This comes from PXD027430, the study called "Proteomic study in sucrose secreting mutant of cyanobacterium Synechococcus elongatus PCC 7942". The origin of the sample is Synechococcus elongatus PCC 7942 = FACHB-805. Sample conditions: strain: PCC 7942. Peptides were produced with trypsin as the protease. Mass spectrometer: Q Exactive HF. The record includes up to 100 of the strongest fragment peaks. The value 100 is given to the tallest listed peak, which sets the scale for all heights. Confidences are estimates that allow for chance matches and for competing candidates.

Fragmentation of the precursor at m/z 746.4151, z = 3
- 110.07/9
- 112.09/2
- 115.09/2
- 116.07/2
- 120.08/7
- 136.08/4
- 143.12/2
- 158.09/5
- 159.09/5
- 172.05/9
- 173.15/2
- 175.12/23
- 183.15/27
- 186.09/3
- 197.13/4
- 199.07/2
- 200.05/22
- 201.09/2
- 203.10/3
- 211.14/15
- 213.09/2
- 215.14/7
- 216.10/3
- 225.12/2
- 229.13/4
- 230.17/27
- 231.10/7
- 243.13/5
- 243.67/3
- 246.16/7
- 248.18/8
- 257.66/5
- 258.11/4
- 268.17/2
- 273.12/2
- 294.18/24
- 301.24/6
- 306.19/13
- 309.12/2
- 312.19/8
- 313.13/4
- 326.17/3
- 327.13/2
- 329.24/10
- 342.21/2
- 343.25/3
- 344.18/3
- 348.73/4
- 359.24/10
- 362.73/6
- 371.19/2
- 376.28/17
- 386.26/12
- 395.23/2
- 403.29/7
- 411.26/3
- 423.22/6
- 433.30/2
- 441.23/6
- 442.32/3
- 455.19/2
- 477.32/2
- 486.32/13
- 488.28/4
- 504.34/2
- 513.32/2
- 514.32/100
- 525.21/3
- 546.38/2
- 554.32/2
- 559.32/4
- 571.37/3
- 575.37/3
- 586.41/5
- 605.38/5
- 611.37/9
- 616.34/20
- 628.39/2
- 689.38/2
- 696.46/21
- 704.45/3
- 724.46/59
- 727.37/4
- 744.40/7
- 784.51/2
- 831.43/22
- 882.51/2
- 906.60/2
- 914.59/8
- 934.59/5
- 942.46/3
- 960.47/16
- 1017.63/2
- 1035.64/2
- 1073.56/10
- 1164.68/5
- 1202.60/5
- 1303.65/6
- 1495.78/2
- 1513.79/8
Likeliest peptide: [TMT6plex]-VGQPLPLTELESQGAELAR
Estimated confidence: 99%
Lower-ranked matches: n/a
Mods: a TMT 6/10/11-plex tag on the N-terminus
Formula: C95[13C]4H166N25[15N]O32
Intensity explained: 73%
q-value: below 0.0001
Residues the ladder does not order: P6-L7
Matched peaks:
m/z 175.12: y1
m/z 246.16: y2
m/z 359.24: y3
m/z 488.28: y4
m/z 559.32: y5
m/z 616.34: y6
m/z 744.40: y7
m/z 831.43: y8
m/z 960.47: y9
m/z 1073.56: y10
m/z 1202.60: y11
m/z 1303.65: y12
m/z 1513.79: y14
m/z 329.24: b1
m/z 386.26: b2
m/z 514.32: b3
m/z 611.37: b4
m/z 724.46: b5
m/z 934.59: b7
m/z 1035.64: b8
m/z 1164.68: b9
m/z 158.09: y1-NH3
m/z 229.13: y2-NH3
m/z 342.21: y3-NH3
m/z 727.37: y7-NH3
m/z 942.46: y9-H2O
m/z 1495.78: y14-H2O
m/z 1017.63: b8-H2O
m/z 301.24: a1
m/z 486.32: a3
m/z 696.46: a5
m/z 906.60: a7
m/z 183.15: PL-CO internal
m/z 186.09: GQ internal
m/z 197.13: LT-H2O internal
m/z 201.09: AE internal
m/z 203.10: TE-CO internal
m/z 211.14: PL internal
m/z 213.09: TE-H2O internal
m/z 215.14: LT internal
m/z 216.10: SQ internal
m/z 225.12: EL-H2O internal
m/z 231.10: TE internal
m/z 243.13: EL internal
m/z 258.11: GAE internal
m/z 273.12: SQG internal
m/z 294.18: PLT-H2O internal
m/z 312.19: PLT internal
m/z 326.17: LTE-H2O internal
m/z 344.18: LTE internal
m/z 371.19: GAEL internal
m/z 441.23: PLTE internal
m/z 554.32: PLTEL internal
m/z 112.09: Imm-R-NH3
m/z 230.17: intact tag